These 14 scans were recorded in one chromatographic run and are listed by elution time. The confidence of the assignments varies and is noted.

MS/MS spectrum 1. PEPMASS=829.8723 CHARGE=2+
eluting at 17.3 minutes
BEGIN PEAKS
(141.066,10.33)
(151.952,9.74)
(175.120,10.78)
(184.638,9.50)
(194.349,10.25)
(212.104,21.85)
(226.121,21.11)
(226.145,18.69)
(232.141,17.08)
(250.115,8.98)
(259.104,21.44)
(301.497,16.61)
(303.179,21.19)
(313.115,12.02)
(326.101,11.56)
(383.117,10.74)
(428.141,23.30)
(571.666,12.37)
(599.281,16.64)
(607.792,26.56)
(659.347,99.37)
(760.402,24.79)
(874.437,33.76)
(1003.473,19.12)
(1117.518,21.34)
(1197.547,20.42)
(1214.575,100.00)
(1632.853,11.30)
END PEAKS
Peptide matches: not identified

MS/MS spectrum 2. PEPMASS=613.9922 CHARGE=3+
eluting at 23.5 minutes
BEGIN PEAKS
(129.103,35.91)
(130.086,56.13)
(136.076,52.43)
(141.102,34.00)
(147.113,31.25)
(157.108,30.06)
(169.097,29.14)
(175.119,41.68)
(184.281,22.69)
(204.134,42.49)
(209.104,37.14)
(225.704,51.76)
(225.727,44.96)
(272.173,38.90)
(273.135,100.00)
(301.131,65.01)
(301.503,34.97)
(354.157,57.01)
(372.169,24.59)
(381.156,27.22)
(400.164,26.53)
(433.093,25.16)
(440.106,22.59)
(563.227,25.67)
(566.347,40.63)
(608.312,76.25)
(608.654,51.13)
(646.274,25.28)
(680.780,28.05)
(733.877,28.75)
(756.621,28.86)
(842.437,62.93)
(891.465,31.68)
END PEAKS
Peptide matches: unidentified

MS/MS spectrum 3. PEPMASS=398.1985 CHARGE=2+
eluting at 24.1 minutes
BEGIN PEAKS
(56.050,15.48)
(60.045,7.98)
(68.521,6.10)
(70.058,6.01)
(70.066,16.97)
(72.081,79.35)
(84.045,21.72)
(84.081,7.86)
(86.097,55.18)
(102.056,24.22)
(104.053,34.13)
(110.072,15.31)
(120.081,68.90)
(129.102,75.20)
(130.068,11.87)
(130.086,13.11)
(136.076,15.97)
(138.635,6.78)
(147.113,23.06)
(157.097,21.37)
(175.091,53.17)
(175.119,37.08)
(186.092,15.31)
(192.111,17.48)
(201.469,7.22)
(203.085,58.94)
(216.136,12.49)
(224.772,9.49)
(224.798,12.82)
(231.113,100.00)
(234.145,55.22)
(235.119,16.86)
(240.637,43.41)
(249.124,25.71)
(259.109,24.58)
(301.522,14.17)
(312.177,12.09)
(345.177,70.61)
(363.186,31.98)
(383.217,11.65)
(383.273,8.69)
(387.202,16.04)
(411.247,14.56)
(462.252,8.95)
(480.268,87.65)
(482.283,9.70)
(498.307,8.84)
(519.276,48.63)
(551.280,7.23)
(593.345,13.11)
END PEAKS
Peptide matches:
- EFGVESK (strong)
Error: +1.8 ppm
Explained intensity: 43%
Order taken from the database: E1-F2
Explained peaks: [(72.081, "imm V"), (129.102, "y1-H2O"), (345.177, "y3-H2O"), (120.081, "imm F"), (234.145, "y2"), (519.276, "y5"), (363.186, "y3"), (249.124, "a2"), (259.109, "b2-H2O"), (102.056, "a1"), (147.113, "y1"), (84.045, "imm E-H2O"), (130.086, "y1-NH3"), (216.136, "y2-H2O"), (462.252, "y4"), (60.045, "imm S"), (84.081, "imm K-NH3")]

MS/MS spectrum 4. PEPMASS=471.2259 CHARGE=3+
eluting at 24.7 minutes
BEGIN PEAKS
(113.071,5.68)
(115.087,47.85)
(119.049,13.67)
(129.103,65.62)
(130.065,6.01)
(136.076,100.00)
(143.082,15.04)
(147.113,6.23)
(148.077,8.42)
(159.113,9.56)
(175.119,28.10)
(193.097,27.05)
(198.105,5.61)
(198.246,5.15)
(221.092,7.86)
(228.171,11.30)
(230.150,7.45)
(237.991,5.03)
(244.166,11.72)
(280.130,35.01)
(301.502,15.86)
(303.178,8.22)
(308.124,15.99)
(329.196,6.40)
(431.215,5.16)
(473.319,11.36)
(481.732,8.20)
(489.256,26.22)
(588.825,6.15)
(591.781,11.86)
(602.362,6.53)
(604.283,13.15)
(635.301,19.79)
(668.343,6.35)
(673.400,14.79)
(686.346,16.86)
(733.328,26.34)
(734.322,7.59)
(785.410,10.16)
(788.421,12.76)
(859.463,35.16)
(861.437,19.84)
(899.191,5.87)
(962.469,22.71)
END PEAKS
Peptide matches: no peptide assigned
Several fragments fit a peptide of similar m/z: YGGSSVADAEGIKR [z=3] - y1 175.119, b2 221.092, y4 473.319, y5 602.362, y6 673.400, y7 788.421, y8 859.463

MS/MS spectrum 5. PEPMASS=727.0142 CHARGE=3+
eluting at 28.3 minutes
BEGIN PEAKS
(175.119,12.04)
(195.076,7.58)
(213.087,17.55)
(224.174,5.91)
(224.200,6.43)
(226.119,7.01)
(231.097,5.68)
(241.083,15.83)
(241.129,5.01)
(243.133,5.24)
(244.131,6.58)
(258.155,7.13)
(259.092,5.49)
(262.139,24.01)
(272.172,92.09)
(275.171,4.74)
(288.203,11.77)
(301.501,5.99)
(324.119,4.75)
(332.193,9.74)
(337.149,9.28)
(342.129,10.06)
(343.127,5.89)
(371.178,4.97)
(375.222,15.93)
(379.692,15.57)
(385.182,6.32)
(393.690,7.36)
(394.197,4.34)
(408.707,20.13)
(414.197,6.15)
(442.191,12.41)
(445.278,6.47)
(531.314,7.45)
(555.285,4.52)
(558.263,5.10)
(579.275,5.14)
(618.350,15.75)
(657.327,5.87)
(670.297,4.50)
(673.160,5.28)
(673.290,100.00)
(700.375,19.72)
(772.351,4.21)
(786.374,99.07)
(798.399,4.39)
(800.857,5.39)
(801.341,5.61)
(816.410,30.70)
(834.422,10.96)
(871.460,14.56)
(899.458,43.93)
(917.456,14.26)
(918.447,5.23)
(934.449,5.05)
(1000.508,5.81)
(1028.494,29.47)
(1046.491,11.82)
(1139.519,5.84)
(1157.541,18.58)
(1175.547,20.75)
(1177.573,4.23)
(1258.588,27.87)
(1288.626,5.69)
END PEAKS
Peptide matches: no peptide assigned

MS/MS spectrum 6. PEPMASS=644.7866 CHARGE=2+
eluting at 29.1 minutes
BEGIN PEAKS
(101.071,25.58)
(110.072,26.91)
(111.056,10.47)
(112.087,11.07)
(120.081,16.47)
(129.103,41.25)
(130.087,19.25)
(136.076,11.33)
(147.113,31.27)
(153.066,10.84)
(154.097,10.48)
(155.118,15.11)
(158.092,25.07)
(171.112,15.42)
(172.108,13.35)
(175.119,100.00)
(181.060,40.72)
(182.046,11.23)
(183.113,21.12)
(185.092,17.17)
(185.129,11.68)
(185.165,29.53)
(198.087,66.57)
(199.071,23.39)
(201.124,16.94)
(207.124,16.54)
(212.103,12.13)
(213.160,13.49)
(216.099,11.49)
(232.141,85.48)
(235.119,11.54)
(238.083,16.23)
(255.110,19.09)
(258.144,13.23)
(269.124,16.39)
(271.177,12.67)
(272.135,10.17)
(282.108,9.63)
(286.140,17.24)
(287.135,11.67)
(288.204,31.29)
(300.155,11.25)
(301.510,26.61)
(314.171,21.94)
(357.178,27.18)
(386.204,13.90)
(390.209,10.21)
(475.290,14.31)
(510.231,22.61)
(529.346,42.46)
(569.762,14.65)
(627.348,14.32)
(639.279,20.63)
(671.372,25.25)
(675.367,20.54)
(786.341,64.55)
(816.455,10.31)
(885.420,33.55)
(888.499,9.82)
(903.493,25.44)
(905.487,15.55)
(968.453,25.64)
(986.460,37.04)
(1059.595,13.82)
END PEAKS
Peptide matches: unidentified

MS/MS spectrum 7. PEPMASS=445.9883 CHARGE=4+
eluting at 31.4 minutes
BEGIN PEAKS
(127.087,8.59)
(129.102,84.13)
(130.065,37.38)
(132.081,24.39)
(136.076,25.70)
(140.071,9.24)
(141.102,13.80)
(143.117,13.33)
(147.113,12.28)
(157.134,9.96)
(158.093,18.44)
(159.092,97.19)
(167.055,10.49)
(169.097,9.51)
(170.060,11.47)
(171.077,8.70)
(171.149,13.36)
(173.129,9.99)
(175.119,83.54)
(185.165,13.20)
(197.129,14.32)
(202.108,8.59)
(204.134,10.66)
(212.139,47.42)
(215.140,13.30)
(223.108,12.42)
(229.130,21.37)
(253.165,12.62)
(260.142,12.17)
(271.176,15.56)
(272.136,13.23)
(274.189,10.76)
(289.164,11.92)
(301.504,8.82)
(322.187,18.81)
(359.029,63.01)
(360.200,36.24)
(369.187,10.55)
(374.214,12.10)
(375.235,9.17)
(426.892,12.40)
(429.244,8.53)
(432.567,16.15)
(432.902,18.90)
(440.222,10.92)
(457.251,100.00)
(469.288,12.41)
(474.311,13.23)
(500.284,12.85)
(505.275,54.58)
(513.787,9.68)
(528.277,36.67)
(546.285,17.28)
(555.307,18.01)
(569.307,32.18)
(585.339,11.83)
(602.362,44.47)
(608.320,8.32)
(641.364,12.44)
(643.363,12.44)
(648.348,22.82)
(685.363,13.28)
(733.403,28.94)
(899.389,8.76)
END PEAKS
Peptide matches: no reliable match

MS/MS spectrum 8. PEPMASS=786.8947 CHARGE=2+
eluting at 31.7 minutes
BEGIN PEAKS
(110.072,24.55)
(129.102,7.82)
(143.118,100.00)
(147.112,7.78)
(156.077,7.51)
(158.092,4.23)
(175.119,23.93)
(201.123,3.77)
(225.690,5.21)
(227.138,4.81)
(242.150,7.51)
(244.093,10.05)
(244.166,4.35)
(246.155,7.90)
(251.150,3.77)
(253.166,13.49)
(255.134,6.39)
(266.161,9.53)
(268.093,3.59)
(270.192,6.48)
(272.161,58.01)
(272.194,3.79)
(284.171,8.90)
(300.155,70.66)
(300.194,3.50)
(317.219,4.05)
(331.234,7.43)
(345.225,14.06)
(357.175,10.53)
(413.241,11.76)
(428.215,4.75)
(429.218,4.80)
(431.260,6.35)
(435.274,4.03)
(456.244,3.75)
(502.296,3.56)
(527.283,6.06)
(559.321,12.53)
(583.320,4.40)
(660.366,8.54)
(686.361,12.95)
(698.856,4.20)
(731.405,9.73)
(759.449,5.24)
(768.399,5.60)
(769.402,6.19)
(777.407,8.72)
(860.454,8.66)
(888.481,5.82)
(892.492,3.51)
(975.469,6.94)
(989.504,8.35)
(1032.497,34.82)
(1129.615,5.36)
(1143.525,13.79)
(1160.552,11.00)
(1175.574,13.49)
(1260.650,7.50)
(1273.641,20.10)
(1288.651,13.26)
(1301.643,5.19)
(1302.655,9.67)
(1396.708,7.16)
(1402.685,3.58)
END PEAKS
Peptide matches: none found

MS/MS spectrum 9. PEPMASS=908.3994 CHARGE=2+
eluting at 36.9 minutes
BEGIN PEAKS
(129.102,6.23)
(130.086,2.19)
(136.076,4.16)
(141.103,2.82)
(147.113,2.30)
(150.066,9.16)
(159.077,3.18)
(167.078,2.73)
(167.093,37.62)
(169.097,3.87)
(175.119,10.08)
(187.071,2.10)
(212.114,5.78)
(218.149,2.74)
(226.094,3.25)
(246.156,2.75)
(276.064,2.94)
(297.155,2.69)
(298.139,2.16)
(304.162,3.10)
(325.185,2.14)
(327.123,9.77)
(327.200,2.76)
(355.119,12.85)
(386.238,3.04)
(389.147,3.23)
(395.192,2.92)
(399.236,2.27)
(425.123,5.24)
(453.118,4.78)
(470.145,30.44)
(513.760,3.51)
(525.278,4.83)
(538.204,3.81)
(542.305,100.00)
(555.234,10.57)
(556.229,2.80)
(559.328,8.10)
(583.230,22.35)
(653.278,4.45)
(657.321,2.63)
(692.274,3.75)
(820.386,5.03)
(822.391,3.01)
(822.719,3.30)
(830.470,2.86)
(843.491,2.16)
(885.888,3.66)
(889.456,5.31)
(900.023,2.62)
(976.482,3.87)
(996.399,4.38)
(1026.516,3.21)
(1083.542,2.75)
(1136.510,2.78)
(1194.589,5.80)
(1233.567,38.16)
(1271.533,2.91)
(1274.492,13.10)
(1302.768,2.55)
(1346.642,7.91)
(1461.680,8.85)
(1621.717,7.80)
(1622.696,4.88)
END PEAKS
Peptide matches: unknown

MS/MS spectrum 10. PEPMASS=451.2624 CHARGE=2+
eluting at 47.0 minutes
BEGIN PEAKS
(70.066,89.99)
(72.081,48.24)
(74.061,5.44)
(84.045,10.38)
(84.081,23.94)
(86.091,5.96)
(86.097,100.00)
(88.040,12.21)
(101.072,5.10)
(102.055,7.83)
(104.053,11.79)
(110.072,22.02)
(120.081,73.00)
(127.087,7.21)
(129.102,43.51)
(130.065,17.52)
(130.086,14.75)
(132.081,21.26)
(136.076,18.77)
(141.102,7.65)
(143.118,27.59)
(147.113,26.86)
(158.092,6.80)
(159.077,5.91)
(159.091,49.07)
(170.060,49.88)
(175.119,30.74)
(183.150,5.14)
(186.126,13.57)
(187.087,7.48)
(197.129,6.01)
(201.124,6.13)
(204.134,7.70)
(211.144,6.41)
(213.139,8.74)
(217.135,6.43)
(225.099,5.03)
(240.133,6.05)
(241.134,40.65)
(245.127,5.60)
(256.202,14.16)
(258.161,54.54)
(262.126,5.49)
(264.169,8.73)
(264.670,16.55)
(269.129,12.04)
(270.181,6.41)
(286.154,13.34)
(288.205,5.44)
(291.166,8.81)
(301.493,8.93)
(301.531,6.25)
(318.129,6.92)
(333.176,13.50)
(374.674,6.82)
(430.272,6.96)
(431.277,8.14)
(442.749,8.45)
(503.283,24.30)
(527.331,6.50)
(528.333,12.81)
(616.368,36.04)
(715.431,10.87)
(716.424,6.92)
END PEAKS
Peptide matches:
- WVIGLGEK (strong)
Error: +3.7 ppm
Explained intensity: 42%
Order taken from the database: G4-L5, G6-E7
Explained peaks: [(86.097, "imm L/I"), (258.161, "a2"), (159.091, "imm W"), (72.081, "imm V"), (129.102, "y1-H2O"), (616.368, "y6"), (147.113, "y1"), (503.283, "y5"), (84.081, "imm K-NH3"), (130.086, "y1-NH3"), (333.176, "y3"), (286.154, "b2"), (715.431, "y7"), (84.045, "imm E-H2O"), (442.749, "precursor-NH3 2+"), (102.055, "imm E"), (270.181, "int. VIG")]

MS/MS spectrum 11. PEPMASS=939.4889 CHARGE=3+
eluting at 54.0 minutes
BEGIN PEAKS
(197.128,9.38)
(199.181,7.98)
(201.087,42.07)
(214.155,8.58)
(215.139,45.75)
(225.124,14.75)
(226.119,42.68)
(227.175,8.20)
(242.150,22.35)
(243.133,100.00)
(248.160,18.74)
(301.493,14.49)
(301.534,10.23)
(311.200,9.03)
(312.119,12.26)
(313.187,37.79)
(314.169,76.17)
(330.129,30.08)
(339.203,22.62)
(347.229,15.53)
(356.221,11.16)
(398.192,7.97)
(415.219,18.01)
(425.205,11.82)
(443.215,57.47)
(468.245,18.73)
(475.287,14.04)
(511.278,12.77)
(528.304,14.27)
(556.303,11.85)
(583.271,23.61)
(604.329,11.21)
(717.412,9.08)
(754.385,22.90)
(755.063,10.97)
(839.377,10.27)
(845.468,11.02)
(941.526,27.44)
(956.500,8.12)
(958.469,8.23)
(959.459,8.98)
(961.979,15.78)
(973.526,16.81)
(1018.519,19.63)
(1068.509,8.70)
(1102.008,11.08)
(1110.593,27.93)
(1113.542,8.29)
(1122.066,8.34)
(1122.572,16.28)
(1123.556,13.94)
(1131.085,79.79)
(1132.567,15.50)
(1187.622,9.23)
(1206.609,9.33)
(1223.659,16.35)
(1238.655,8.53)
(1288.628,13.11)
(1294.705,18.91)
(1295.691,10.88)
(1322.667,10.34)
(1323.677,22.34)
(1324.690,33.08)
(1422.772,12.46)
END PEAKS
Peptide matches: none found

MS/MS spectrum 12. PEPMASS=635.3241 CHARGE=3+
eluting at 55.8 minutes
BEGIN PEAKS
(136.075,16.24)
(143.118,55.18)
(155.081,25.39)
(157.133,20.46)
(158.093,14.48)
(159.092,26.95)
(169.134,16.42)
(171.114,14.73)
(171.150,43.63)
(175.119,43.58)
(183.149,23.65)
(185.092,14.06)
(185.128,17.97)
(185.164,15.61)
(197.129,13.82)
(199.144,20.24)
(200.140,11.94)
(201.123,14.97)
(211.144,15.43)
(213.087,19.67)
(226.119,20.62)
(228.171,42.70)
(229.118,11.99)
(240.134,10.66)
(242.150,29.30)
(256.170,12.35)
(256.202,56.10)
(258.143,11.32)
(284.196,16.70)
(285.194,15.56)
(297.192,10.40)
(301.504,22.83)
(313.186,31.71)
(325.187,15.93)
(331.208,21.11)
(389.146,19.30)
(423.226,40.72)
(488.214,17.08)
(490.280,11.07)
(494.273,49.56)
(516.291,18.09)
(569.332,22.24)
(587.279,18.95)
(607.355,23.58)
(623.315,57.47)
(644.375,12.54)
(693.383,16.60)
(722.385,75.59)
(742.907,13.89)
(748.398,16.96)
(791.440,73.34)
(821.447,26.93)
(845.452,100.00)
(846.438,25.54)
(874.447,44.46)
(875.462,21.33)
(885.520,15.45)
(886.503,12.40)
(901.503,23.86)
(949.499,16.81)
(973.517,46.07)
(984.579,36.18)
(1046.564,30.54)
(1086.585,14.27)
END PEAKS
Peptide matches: unassigned

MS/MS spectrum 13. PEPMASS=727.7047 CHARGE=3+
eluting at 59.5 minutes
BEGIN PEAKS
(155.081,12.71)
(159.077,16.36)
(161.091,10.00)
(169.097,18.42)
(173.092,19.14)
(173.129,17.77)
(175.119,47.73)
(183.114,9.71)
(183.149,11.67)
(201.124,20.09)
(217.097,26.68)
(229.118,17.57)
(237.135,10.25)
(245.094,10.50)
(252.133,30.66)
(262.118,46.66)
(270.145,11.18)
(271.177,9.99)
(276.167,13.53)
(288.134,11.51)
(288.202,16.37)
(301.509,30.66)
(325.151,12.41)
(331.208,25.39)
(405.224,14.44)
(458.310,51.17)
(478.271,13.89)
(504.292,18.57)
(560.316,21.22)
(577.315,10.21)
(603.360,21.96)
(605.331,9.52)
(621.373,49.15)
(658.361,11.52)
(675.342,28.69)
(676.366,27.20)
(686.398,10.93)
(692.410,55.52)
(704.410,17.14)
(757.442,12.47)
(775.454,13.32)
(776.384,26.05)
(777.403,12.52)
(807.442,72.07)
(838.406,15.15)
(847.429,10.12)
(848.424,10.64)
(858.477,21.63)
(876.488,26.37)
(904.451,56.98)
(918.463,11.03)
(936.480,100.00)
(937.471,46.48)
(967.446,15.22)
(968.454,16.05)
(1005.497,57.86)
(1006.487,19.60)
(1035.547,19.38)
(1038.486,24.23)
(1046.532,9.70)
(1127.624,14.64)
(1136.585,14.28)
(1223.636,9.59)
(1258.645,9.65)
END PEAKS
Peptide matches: not identified

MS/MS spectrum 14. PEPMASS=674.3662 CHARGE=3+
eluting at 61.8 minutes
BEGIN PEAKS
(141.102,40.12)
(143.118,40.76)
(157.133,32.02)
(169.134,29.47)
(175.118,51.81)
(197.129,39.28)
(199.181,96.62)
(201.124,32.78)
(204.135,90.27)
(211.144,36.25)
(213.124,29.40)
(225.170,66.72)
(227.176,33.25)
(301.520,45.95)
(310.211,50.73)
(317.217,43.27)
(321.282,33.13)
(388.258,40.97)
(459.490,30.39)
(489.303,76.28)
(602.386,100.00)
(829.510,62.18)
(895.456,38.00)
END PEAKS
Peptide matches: unknown

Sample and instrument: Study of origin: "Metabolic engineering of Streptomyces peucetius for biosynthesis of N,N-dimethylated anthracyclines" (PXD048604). Taxonomy: Streptomyces peucetius subsp. caesius. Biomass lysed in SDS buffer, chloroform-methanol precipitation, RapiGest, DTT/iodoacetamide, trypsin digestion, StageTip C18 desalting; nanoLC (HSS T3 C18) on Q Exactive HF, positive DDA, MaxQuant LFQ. The protease used was trypsin. Setup: Q Exactive HF, HCD.